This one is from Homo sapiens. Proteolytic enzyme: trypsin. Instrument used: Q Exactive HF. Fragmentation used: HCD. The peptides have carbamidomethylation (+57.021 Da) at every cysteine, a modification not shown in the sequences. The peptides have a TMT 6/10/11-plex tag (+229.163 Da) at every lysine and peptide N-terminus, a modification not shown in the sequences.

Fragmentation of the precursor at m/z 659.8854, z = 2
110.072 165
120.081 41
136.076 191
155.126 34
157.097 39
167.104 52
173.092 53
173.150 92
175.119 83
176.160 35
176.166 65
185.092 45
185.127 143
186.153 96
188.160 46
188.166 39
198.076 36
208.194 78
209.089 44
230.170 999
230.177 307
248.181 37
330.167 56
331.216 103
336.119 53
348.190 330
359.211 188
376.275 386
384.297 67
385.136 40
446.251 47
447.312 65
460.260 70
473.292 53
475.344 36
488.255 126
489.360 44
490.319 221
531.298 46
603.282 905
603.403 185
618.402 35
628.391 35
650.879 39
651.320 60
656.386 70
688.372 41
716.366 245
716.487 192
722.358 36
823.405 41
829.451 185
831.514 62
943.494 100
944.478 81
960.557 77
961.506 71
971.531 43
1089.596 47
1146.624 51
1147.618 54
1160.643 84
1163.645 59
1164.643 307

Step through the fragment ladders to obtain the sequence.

Precursor (2+) at m/z 659.8854: neutral mass 1317.756 Da.

y series (read from the C-terminus; start 19.018, water plus a proton):
y1 376.275: +357.257 = K(+229.16)
y2 490.319: +114.044 = N
y3 603.403: +113.084 = L/I
y4 716.487: +113.084 = L/I
y5 831.514: +115.027 = D
y6 960.557: +129.043 = E
The whole peptide (MH+) lies 358.21 above the last y ion, matching E with the terminal +229.16

b series, N-terminal residue first, counted from a proton (1.007):
b1 359.211: +358.204 = E with the terminal +229.16
b2 488.255: +129.044 = E
b3 603.282: +115.027 = D
b4 716.366: +113.084 = L/I
b5 829.451: +113.085 = L/I
b6 943.494: +114.043 = N
Subtract the last b ion from the whole peptide (MH+, less water): 357.26 = K(+229.16)

The matching peptide is EEDILNK; 1317.755 Da is its calculated mass. Note that the steps do not separate L from I.

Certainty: 99%
Ions assigned:
- cleaved tag, 230.170
- a1, 331.216
- b1, 359.211
- y1, 376.275
- a2, 460.260
- y2-17, 473.292
- b2, 488.255
- y2, 490.319
- b3, 603.282
- y3, 603.403
- prec-18^2+, 650.879
- a4, 688.372
- b4, 716.366
- y4, 716.487
- b5, 829.451
- y5, 831.514
- b6, 943.494
- y6, 960.557